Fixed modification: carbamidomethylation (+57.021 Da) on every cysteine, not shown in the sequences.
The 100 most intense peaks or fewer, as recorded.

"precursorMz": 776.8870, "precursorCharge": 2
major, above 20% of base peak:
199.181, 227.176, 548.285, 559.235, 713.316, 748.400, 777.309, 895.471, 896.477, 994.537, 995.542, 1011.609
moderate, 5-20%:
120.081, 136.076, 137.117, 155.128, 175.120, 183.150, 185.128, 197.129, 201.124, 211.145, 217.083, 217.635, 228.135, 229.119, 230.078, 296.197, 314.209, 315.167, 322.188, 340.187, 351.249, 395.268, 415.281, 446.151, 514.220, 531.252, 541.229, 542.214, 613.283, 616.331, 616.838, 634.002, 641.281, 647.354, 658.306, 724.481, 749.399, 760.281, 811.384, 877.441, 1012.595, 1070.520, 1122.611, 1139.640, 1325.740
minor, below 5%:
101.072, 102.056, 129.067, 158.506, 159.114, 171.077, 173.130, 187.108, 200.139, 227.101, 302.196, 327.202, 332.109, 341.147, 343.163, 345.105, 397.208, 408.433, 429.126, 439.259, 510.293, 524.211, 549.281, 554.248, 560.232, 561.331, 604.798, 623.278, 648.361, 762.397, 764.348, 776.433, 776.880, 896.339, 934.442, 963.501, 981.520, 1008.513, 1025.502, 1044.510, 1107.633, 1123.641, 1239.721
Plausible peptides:
#1 TDDNLVFTVPEFR, probability 99%
Molecular formula: C70H105N17O23
Precursor error: +1.6 ppm
Share of listed intensity explained: 50%
Source protein: Collagen alpha-3(VI) chain (COL6A3, P12111)
Protein's organism: Homo sapiens
Peak identities: imm(E) 102.056 | imm(F) 120.081 | internal-TV-CO 173.130 | y_1+ 175.120 | internal-VP 197.129 | internal-NL-CO 200.139 | internal-TV 201.124 | b_2+ 217.083 | internal-NL 228.135 | internal-DN 230.078 | y_2+ 322.188 | internal-NLV 327.202 | b_3+ 332.109 | internal-DNL 343.163 | internal-DDN 345.105 | b_4-NH3+ 429.126 | b_4+ 446.151 | y_4-NH3+ 531.252 | b_5-H2O+ 541.229 | b_5-NH3+ 542.214 | y_4+ 548.285 | b_5+ 559.235 | b_6-NH3+ 641.281 | y_5+ 647.354 | y_5+ isotope 648.361 | b_6+ 658.306 | y_6+ 748.400 | y_6+ isotope 749.399 | y_7+ 895.471 | y_7+ isotope 896.477 | y_8+ 994.537 | y_8+ isotope 995.542 | y_9+ 1107.633

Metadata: Organism: Homo sapiens. Method used for fragmentation: HCD.